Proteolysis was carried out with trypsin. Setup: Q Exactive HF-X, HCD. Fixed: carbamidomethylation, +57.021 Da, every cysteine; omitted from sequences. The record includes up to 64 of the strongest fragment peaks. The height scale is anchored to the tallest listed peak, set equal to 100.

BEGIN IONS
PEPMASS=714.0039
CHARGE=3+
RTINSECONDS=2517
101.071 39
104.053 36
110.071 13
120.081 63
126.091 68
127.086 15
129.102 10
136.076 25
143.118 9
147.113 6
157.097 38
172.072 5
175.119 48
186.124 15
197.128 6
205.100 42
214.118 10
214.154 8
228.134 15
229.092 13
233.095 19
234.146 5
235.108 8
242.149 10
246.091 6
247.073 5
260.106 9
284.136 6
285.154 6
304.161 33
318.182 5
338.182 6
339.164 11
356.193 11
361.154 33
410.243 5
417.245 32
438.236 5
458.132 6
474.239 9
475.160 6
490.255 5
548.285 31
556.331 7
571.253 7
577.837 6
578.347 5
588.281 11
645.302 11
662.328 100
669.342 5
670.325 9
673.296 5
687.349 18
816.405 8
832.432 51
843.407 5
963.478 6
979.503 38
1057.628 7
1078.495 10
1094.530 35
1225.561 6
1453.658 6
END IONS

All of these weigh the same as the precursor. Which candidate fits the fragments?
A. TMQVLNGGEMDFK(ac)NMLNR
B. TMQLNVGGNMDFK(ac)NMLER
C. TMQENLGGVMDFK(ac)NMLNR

Answer B: TMQLNVGGNMDFK(ac)NMLER.

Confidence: 99%
Annotation:
101.07  imm(Q)
104.05  imm(M)
120.08  imm(F)
126.09  imm(K(ac)-NH3)
129.10  internal-VG-CO
143.12  imm(K(ac))
157.10  internal-VG
172.07  internal-GN
175.12  y1
186.12  internal-NV-CO
205.10  a2
214.12  internal-NV
214.15  internal-QL-CO
228.13  internal-LN
229.09  internal-GGN
233.10  b2
242.15  internal-QL
246.09  internal-NM
247.07  internal-MD
260.11  internal-MQ
285.15  internal-K(ac)N
304.16  y2
318.18  internal-FK(ac)
356.19  internal-QLN
361.15  b3
417.25  y3
474.24  b4
490.26  y7^2
548.29  y4
571.25  b5-NH3
588.28  b5
645.30  y5-NH3
662.33  y5
669.34  b6-H2O
670.33  b6-NH3
687.35  b6
832.43  y6
979.50  y7
1094.53  y8
1225.56  y9
1453.66  y12